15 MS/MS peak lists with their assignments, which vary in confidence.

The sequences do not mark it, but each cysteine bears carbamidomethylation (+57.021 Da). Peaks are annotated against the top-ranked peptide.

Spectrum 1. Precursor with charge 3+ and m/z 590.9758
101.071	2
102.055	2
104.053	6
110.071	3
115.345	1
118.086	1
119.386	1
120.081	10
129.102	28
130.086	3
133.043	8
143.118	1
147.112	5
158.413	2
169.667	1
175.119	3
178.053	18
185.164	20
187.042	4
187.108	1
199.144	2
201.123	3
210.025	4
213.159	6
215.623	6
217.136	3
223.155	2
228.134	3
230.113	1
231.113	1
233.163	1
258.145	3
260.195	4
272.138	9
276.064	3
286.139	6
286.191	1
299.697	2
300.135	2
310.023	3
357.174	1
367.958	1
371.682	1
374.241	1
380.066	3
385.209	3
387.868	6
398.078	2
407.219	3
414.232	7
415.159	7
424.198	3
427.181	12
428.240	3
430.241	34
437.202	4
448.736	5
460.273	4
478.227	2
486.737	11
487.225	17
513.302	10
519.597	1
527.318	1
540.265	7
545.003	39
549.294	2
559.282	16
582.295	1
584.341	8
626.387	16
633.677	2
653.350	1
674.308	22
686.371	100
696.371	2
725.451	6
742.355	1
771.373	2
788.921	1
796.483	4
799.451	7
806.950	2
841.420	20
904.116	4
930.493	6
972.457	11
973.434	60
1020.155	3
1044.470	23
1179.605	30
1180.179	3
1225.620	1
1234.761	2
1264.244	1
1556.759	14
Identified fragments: y6 (686.371), y1-H2O (129.102), b7 (841.420), PEAE internal (427.181), b8 (972.457), b8 2+ (486.737), y7 (799.451), PEAEI internal (540.265), y8 (930.493), immonium M (104.053), y1 (147.112), y4 (460.273), y2 (260.195), immonium H (110.071), y1-NH3 (130.086), immonium E (102.055), b8-NH3 2+ (478.227), b6 (742.355), b6 2+ (371.682)
Possible peptides:
1. M(+15.99)KHTVEVMIPEAEIK (confidence 99%)
Molecular formula: C77H131N19O24S2
Cleavages seen: 7 of 14
Protein match: Hypoxanthine phosphoribosyltransferase (hpt, P0A9M2)
Protein's organism: Escherichia coli

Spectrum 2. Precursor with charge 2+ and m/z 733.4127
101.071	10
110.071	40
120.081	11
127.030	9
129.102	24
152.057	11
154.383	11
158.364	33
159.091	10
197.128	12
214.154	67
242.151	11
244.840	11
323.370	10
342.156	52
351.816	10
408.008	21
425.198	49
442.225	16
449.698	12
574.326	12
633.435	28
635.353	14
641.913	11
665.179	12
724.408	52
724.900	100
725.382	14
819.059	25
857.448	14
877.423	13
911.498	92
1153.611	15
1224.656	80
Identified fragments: prec-NH3 2+ (724.900), y8 (911.498), y11 (1224.656), a2 (214.154), y2 (342.156), prec-H2O 2+ (724.408), b4-NH3 (425.198), immonium H (110.071), b4 (442.225), y10 (1153.611), b2 (242.151), a1 (101.071), immonium W (159.091)
Possible peptides:
1. QIAEIGASLIKHW (confidence 90%)
Molecular formula: C68H108N18O18
Cleavages seen: 5 of 12
Protein match: Beta-lactamase (blaTEM-1, Q4AE67)
Protein's organism: Escherichia coli

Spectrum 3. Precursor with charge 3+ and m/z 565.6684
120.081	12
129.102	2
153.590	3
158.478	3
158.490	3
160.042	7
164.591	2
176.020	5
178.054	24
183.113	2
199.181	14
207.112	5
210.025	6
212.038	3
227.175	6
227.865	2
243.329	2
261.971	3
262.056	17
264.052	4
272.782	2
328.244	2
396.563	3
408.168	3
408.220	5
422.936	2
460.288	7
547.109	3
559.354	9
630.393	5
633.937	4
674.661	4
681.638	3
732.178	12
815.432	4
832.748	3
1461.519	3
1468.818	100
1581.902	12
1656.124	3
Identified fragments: y14 (1468.818), a2 (199.181), y15 (1581.902), y5 (559.354), y4 (460.288), b2 (227.175), y6 (630.393)
Possible peptides:
1. LLANRPESALAVTLAR (confidence 90%)
Molecular formula: C74H131N23O22
Cleavages seen: 5 of 15
Protein match: Bifunctional protein PutA (putA, P09546)
Protein's organism: Escherichia coli

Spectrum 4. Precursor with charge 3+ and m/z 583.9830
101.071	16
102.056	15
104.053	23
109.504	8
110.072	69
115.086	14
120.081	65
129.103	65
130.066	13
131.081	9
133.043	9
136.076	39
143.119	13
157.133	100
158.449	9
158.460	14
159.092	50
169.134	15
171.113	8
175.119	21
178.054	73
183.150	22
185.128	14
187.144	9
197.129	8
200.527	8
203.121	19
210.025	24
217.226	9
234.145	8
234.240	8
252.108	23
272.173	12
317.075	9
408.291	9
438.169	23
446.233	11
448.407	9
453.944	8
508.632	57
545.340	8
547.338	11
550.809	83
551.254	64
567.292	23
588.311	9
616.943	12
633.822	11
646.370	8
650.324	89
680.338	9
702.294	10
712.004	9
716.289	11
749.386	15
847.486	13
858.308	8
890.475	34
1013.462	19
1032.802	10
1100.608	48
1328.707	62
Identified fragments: b6 (650.324), y9 2+ (550.809), immonium H (110.072), y1-H2O (129.103), b5 (551.254), y9 (1100.608), y7 (890.475), immonium M (104.053), b2 (252.108), b4 (438.169), immonium E (102.056), y4 (547.338)
Possible peptides:
1. HNGEIVPLDDIMLRK (confidence 90%)
Molecular formula: C76H128N22O23S
Cleavages seen: 6 of 14
Protein match: Magnesium-transporting ATPase, P-type 1 (mgtA, P0ABB9)
Protein's organism: Escherichia coli

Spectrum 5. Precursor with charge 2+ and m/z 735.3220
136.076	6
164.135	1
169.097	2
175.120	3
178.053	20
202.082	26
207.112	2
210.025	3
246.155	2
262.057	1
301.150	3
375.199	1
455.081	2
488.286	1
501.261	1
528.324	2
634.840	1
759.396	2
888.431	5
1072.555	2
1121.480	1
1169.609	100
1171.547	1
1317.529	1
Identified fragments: immonium Y (136.076), y1 (175.120), y2 (246.155), a2 (207.112), y9 (1121.480), y3 (375.199), y4 (488.286)
Possible peptides:
1. YANNDM(+15.99)QELEAR (confidence 90%)
Molecular formula: C59H92N18O24S
Cleavages seen: 5 of 11
Protein match: 2-amino-3-ketobutyrate coenzyme A ligase (kbl, P0AB78)
Protein's organism: Escherichia coli

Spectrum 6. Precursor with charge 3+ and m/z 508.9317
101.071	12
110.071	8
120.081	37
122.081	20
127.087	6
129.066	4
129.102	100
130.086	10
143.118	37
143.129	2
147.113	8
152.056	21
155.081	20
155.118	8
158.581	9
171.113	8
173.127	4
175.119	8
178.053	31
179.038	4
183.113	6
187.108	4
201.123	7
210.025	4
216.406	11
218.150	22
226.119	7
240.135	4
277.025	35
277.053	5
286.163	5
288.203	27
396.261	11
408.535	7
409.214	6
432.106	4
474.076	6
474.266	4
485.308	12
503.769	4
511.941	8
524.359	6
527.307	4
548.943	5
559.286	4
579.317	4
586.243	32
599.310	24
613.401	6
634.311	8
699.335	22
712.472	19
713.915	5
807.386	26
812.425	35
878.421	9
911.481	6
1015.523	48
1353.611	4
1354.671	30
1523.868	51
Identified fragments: immonium F (120.081), a2 (143.118), y12 (1354.671), b2 (171.113), y1 (175.119), y4 (474.266), y9 2+ (503.769)
Possible peptides:
1. AVFSNKADAFGLER (confidence 90%)
Molecular formula: C68H105N19O21
Cleavages seen: 4 of 13
Protein match: Phosphoribosylglycinamide formyltransferase (purN, P08179)
Protein's organism: Escherichia coli

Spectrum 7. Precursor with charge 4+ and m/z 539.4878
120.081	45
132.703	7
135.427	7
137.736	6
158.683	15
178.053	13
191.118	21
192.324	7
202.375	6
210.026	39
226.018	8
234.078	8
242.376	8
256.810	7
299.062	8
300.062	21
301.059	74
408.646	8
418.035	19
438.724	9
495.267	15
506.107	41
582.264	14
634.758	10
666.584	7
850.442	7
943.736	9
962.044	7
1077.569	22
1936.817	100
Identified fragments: y17 (1936.817), immonium F (120.081), a2 (191.118), y10 2+ (582.264), y7 2+ (438.724)
Possible peptides:
1. AFGNCQKADGDDNRAVECK (confidence 60%)
2. another sequence or form (confidence 40%)

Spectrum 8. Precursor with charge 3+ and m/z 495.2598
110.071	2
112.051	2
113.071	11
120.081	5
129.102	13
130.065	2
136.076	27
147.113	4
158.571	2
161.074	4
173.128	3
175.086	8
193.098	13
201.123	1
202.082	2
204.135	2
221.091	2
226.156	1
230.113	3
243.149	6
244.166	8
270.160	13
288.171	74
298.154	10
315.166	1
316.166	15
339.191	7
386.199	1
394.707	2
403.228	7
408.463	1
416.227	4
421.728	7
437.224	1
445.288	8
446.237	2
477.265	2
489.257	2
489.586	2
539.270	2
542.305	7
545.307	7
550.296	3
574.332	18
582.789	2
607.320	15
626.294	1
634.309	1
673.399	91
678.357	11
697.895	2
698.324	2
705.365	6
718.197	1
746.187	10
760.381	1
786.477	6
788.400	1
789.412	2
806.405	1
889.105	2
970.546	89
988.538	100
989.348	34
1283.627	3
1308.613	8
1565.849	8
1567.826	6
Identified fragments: immonium Y (136.076), y6 (607.320), y1-H2O (129.102), y7 (678.357), y4 (403.228), b5 (542.305), b6 (705.365), immonium F (120.081), y1 (147.113), y5 (550.296), y12 (1283.627), a2 (173.128), b7-H2O 2+ (394.707), prec-NH3 3+ (489.586), prec-H2O 3+ (489.257), y2 (204.135), b7-H2O (788.400), y3-NH3 (315.166), y4-NH3 (386.199), b2 (201.123), b7 (806.405)
Possible peptides:
1. TVRGQYTAGFAQGK (confidence 90%)
Molecular formula: C65H102N20O20
Cleavages seen: 9 of 13
Protein match: Glucose-6-phosphate 1-dehydrogenase (zwf, Q8XCJ6)
Protein's organism: Escherichia coli

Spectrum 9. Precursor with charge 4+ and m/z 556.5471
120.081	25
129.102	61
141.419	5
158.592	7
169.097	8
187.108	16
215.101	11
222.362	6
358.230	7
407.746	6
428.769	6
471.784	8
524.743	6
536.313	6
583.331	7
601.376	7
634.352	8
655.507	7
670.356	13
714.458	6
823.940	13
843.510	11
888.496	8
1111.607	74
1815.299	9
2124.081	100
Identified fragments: y18 (2124.081), y1-H2O (129.102), immonium F (120.081), a2 (187.108), y14 2+ (823.940), y17 3+ (670.356), b2 (215.101), y7 (843.510), y8 2+ (471.784), y5 (601.376), y9 2+ (536.313), y6 (714.458)
Possible peptides:
1. VDFSKFGEIEEVELGRIQK (confidence 90%)
Molecular formula: C100H159N25O32
Cleavages seen: 8 of 18
Protein match: Dihydrolipoyllysine-residue acetyltransferase component of pyruvate dehydrogenase complex (aceF, P06959)
Protein's organism: Escherichia coli

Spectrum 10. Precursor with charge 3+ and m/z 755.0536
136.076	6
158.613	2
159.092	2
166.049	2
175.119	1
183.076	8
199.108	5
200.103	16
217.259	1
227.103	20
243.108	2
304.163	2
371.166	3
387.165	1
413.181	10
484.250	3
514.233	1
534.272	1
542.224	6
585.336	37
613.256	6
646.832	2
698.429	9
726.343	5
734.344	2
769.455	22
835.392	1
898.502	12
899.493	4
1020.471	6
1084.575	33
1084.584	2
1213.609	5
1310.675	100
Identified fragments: y10 (1020.471), immonium Y (136.076), y14-NH3 2+ (726.343), b4 (484.250), b3 (371.166), b2 (243.108), y7 (734.344), y5 (534.272), y8 (835.392)
Possible peptides:
1. NQQLPLTVSYVGQTAEGAQMK (confidence 90%)
Molecular formula: C97H159N27O33S
Cleavages seen: 7 of 20
Protein match: Chain length determinant protein (wzzB, P76372)
Protein's organism: Escherichia coli

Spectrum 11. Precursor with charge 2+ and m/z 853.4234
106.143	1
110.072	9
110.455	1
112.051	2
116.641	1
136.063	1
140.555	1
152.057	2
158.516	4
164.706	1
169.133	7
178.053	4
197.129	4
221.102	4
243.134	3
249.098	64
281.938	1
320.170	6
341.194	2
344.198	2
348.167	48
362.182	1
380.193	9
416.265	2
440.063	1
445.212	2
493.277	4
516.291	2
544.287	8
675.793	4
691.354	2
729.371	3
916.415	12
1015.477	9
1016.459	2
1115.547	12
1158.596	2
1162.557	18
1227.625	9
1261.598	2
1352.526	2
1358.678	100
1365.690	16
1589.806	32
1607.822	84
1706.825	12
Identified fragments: y12 (1358.678), b2 (249.098), b3 (348.167), y10 (1162.557), y8 (916.415), y9 (1015.477), immonium H (110.072), b5 (544.287), VP-CO internal (169.133), a3 (320.170), VP internal (197.129), a2 (221.102), y13 2+ (729.371), PVF internal (344.198), a5 (516.291), b6 (691.354), y3 (341.194), b4 (445.212)
Possible peptides:
1. (-17.03)-QHVPVFVTDEMVGHK (confidence 99%)
Molecular formula: C77H116N20O22S
Cleavages seen: 7 of 14
Protein match: Small ribosomal subunit protein uS19 (rpsS, P0A7U5)
Protein's organism: Escherichia coli

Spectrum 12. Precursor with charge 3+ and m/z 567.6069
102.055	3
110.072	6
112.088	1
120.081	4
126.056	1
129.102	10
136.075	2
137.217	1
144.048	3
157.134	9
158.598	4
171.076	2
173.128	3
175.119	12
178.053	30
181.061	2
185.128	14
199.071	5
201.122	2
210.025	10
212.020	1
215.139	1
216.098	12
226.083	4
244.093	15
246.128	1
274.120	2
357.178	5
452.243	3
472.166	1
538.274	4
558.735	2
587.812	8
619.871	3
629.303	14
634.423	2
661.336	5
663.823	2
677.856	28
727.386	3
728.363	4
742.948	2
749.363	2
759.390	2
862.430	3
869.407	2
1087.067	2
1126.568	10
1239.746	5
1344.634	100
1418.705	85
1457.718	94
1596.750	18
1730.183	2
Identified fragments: y11 (1344.634), y12 (1457.718), b2 (244.093), y10 2+ (629.303), a2 (216.098), y1 (175.119), y9 (1126.568), b3 (357.178), immonium F (120.081), b2-H2O (226.083), LS-CO internal (173.128), immonium E (102.055), y11-H2O 2+ (663.823), immonium Y (136.075), LS internal (201.122), y7 (869.407), immonium R-NH3 (112.088)
Possible peptides:
1. NELSMTRPGETFYR (confidence 90%)
Molecular formula: C73H113N21O24S
Cleavages seen: 6 of 13
Protein match: Cell division protein FtsB (ftsB, P0A6S6)
Protein's organism: Escherichia coli

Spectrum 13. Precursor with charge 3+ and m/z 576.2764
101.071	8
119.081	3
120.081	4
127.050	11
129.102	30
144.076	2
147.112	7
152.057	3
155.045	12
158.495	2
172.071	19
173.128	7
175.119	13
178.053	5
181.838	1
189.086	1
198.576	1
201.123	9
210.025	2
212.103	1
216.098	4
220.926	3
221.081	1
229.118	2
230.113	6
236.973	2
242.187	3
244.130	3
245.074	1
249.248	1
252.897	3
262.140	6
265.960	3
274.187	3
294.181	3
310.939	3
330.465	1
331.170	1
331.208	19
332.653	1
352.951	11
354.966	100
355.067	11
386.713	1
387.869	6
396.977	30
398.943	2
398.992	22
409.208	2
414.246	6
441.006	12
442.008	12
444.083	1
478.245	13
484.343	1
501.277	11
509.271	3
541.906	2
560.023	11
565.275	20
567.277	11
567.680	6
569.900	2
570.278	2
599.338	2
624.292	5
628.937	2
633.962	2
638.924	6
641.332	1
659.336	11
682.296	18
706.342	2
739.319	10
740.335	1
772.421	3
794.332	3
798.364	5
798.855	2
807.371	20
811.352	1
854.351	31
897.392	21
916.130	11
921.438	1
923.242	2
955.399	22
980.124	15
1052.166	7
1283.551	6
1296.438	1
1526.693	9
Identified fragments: y7 (854.351), y1-H2O (129.102), y8 (955.399), y14 2+ (807.371), b6 (659.336), y6 (739.319), y13 (1526.693), b2 (201.123), immonium Q (101.071), a2 (173.128), y1 (147.112), y14-H2O 2+ (798.364), y5 (624.292), immonium F (120.081), y4 (509.271), y2 (294.181), b7 (772.421), prec-H2O 3+ (570.278), y14-NH3 2+ (798.855), y12 2+ (706.342), b7 2+ (386.713), b6-H2O (641.332)
Possible peptides:
1. LSDKSQLTDDDSQFK (confidence 99%)
Molecular formula: C72H115N19O30
Cleavages seen: 11 of 14
Protein match: Putative glycosyltransferase WbbK (wbbK, P37751)
Protein's organism: Escherichia coli

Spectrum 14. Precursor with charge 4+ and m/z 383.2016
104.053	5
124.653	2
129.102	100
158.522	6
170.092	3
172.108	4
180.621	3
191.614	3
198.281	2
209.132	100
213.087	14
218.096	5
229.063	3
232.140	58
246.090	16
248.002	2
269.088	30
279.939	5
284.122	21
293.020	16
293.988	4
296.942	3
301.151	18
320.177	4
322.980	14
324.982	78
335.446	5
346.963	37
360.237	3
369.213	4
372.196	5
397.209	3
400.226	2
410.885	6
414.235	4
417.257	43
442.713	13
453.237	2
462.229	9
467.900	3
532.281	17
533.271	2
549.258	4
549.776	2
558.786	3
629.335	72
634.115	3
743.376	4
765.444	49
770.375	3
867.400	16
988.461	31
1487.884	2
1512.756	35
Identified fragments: b4 (417.257), b5 (532.281)
Possible peptides:
1. LVGFDTWNATHLR (confidence 60%)
2. another sequence or form (confidence 40%)

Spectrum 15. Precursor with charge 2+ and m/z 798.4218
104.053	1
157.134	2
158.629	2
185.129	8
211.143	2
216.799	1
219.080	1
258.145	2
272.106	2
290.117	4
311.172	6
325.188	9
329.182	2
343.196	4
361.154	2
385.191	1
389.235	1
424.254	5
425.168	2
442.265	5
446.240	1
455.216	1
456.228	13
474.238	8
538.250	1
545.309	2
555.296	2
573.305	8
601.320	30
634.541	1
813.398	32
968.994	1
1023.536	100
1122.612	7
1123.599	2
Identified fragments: y9 (1023.536), y7 (813.398), y5 (601.320), b5-H2O (456.228), b6 (573.305), b5 (474.238), b2 (185.129), y10 (1122.612), MSA internal (290.117), b6-H2O (555.296), PI internal (211.143), y2-H2O (258.145), a6 (545.309), PDPD internal (425.168), a2 (157.134), MSA-H2O internal (272.106), immonium M (104.053), PDLE internal (455.216), y3 (389.235), MS internal (219.080), a5 (446.240), b4-H2O (385.191), PDPDL internal (538.250)
Possible peptides:
1. ALMSAVPIPDPDLEK (confidence 90%)
Molecular formula: C71H118N16O23S
Cleavages seen: 6 of 14
Protein match: Oligopeptide transport ATP-binding protein OppF (oppF, P77737)
Protein's organism: Escherichia coli

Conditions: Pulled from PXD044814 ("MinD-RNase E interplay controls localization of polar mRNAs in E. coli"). Source species: Escherichia coli. Peptides were generated by digestion with trypsin. The instrument was Q Exactive Plus. The software merged each recognised isotope cluster into one peak at charge 1.